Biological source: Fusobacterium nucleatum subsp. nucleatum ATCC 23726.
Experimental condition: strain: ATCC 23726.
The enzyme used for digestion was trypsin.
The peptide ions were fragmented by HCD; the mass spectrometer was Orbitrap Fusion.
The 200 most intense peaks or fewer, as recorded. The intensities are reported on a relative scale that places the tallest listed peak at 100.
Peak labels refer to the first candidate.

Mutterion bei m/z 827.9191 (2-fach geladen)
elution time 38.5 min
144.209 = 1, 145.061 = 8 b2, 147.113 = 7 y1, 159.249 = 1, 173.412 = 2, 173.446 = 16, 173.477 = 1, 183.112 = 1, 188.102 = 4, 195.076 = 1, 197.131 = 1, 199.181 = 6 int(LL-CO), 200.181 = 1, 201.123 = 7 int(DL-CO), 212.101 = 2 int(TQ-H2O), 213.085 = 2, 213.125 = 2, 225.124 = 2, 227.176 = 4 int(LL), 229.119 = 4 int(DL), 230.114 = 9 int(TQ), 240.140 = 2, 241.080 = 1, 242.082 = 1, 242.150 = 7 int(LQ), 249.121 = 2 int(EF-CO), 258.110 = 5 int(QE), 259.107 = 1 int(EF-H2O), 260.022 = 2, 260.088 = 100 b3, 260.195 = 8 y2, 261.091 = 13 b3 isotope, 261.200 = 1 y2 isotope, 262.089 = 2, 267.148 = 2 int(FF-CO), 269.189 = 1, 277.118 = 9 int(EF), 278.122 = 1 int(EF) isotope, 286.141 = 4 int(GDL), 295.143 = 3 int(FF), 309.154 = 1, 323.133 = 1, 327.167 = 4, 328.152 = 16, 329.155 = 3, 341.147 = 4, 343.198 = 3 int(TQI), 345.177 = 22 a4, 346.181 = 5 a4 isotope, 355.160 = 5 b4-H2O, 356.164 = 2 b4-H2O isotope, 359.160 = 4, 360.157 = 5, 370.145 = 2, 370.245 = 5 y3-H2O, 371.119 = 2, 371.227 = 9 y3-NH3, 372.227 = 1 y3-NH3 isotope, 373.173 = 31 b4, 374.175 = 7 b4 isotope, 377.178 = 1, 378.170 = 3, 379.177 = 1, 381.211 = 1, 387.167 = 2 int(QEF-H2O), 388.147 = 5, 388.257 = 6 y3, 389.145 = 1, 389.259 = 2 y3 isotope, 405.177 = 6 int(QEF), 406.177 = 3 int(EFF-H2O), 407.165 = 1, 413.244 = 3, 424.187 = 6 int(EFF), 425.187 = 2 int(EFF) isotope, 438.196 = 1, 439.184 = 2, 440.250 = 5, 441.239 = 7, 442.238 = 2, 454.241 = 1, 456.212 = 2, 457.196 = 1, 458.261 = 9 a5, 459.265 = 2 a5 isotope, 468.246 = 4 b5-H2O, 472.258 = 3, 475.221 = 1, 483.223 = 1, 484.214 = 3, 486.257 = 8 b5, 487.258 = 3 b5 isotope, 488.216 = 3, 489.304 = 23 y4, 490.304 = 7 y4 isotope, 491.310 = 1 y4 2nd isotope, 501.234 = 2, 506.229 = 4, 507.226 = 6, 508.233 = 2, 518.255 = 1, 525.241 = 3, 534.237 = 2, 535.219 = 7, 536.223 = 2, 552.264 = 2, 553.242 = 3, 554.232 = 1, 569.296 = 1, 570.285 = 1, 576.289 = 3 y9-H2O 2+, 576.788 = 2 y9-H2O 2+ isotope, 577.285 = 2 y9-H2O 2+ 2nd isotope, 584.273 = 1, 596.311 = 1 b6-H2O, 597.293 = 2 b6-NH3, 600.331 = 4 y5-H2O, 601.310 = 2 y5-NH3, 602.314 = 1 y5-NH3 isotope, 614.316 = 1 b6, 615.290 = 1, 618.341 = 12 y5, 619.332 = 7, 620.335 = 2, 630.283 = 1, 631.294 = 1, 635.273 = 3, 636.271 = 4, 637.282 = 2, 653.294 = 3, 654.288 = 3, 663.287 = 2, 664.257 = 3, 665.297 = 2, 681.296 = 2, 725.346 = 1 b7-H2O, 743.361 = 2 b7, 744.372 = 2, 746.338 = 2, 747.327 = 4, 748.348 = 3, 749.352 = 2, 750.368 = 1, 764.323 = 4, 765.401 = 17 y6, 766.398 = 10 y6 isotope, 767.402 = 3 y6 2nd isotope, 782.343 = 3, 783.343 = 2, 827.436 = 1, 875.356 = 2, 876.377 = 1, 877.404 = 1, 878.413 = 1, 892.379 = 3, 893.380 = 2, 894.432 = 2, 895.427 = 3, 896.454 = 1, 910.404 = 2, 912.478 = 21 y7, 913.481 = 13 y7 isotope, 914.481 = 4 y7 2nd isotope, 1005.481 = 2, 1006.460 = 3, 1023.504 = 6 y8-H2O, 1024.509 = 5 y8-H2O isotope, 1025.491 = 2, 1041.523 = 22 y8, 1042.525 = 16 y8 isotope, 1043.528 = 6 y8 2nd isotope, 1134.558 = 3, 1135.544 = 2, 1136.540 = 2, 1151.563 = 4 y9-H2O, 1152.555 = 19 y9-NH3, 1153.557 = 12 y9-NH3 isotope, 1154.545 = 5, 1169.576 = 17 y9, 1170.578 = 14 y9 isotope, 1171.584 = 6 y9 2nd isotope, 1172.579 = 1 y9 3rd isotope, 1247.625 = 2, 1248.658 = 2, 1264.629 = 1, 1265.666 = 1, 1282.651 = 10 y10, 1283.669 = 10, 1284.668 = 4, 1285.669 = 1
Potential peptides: {"SGDLLQEFFETQIK": "confident, 99%"}
Chemical formula: C75H115N17O25
Calculated monoisotopic mass: 1653.8250 Da
Precursor mass error: -0.8 ppm
Share of listed intensity explained: 68%
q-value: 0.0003
From protein: Metallo-beta-lactamase domain protein (HMPREF0397_1186, D5RDA1)
Location: 356-369
Organism: Fusobacterium nucleatum
Residues whose order the peaks leave open: S1-G2